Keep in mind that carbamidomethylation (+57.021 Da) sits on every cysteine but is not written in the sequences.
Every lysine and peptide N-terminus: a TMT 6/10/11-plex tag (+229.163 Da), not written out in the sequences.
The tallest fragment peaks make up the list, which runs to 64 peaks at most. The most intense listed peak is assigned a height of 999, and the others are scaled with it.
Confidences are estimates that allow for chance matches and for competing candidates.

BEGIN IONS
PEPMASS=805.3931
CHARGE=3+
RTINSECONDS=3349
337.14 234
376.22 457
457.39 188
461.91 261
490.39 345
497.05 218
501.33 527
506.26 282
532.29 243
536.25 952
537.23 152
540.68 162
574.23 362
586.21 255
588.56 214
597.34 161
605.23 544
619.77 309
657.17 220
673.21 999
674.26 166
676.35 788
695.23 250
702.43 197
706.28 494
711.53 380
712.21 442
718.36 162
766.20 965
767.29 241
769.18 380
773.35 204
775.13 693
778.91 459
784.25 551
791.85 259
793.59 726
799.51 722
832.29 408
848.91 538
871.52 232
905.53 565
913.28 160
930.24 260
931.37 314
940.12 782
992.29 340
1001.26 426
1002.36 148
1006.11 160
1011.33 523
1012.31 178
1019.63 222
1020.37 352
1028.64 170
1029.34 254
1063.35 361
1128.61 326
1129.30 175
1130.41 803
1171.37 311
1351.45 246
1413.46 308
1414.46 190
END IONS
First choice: QSNFSFACLEAQEHCK
Probability: 99%
Close rivals: none
PTMs: only the fixed ones
Chemical formula: C98[13C]8H162N26[15N]2O32S2
Calculated mass: 2413.1560 Da
Mass error: +0.6 ppm
Explained intensity: 42%
Cleavages seen: 10 of 15
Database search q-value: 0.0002
Organism: Mus musculus
Observed mass: 2413.157 Da
Assignments: 337.14 y3++; 376.22 y1; 501.33 y6++; 506.26 b7++; 536.25 y2; 537.23 y2 isotope; 586.21 b8++; 673.21 y3; 674.26 y3 isotope; 702.43 y9++; 706.28 b4; 799.51 p-H2O+++; 871.52 b13++; 913.28 y5-NH3; 930.24 y5; 940.12 b14++ or b6; 1001.26 y6; 1002.36 y6 isotope; 1011.33 b7; 1012.31 b7 isotope; 1029.34 y15++; 1130.41 y7; 1171.37 b8; 1413.46 b10; 1414.46 b10 isotope

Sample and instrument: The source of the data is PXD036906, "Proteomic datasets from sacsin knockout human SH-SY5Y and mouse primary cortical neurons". Source organism: Mus musculus. The protease used was trypsin. Ion dissociation was performed by CID. Expect fragment mass errors of up to 0.5 m/z.